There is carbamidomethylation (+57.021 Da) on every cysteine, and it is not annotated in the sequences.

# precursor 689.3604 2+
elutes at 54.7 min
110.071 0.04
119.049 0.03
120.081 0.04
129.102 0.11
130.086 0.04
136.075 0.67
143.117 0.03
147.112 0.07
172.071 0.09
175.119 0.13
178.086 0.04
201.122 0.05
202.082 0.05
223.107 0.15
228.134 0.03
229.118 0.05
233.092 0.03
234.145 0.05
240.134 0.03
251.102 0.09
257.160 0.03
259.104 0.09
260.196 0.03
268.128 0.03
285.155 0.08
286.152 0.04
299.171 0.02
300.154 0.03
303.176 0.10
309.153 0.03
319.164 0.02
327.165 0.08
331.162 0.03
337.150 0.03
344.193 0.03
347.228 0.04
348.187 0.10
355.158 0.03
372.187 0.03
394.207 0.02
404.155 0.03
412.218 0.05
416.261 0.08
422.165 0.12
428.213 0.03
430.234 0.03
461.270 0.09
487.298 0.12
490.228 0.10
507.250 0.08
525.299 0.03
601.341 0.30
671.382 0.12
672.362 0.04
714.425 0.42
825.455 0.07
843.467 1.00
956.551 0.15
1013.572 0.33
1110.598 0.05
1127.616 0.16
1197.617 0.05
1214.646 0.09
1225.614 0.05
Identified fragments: 175.119 is y(1); 303.176 is y(2); 416.261 is y(3); 487.298 is y(4); 601.341 is y(5); 714.425 is y(6); 843.467 is y(7); 956.551 is y(8); 1013.572 is y(9); 1127.616 is y(10); 1214.646 is y(11); 251.102 is b(2); 422.165 is b(4); 286.152 is y(2)-NH3; 825.455 is y(7)-H2O; 1110.598 is y(10)-NH3; 1197.617 is y(11)-NH3; 233.092 is b(2)-H2O; 404.155 is b(4)-H2O; 223.107 is a(2); 337.150 is a(3); 172.071 is int. NG; 202.082 is int. SN; 228.134 is int. LN; 259.104 is int. SNG; 285.155 is int. NGI; 299.171 is int. LNA; 300.154 is int. GIE; 372.187 is int. SNGI; 428.213 is int. ELNA; 136.075 is Y immonium
Ranking:
  YSNGIELNAIQR (confident)
Modified residues: none
Calculated monoisotopic mass: 1376.7048 Da
Precursor mass error: +1.0 ppm
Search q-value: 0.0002
Protein: Phosphoribosylformylglycinamidine synthase (purL, D8DXZ9)
Residues: 417-428
Protein's organism: Segatella baroniae
Neutral mass: 1376.706 Da
Residues the ladder does not order: none

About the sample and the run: Sample organism: Segatella baroniae B14. Experimental condition: strain: B14; material: cells; medium: M2-B. Digestion of the proteins employed trypsin. Acquisition: HCD on Q Exactive HF.